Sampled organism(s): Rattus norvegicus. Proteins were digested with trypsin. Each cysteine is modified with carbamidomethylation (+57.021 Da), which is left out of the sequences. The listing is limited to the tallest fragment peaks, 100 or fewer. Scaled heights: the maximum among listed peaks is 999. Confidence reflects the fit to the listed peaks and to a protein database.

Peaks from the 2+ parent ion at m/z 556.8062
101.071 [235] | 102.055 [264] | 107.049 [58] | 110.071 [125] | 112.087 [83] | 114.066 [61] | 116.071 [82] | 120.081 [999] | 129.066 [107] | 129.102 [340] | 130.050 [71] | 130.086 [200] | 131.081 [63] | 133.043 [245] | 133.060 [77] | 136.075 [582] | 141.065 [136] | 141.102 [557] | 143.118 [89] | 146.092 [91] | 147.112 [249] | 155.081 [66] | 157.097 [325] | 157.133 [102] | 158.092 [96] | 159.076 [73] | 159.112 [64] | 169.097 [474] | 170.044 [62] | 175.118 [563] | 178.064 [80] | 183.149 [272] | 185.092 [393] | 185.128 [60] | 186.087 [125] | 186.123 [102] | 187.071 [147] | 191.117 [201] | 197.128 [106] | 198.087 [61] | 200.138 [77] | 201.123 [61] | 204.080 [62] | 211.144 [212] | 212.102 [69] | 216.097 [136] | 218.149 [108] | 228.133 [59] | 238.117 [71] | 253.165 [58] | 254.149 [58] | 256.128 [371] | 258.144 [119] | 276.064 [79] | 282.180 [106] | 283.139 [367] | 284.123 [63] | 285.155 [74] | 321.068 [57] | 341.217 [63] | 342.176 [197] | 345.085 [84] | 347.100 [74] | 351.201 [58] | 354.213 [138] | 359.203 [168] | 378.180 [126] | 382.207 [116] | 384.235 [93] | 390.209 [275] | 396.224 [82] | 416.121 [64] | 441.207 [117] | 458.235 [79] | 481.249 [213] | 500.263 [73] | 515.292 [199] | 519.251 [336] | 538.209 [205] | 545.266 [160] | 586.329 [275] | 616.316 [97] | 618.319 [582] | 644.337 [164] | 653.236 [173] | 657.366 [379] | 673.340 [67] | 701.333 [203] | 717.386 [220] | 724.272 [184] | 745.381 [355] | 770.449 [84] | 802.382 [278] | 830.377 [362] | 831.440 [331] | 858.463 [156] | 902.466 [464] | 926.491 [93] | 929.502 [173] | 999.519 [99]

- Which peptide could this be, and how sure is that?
  LPANVVEGSAR (prob. 99%)

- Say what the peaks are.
  y6 618.319
y1 175.118
y9 902.466
PAN internal 283.139
y5 519.251
y4 390.209
a2 183.149
Imm-E 102.055
y7 717.386
b2 211.144
GSA internal 216.097
PANV internal 382.207
b3 282.180
y10 999.519
y1-NH3 158.092
Imm-R-NH3 112.087
b4 396.224
ANV internal 285.155
y10++ 500.263
GSA-H2O internal 198.087

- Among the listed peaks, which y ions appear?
  y1, y4, y5, y6, y7, y9 and y10.